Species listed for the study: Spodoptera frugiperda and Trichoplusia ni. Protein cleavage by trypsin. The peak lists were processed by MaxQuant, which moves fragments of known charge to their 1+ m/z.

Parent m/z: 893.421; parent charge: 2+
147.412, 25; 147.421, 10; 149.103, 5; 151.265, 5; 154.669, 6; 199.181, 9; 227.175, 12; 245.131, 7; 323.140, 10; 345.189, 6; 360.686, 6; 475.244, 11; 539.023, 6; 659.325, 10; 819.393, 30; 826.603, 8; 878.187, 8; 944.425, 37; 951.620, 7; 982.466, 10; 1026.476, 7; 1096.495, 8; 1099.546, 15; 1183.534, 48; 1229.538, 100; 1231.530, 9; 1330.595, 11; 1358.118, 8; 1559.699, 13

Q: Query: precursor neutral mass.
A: Subtract 1.00728 from the m/z and multiply the result by 2: 1784.827 Da.

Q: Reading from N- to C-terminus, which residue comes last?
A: That is arginine (R).

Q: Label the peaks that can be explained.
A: a(2) (199.181); b(2) (227.175); y(3) (475.244); y(6) (819.393); y(7) (982.466); y(8) (1096.495); y(9) (1183.534); y(10) (1330.595)

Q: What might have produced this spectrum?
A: LLDNFSNYSAWHYR 99%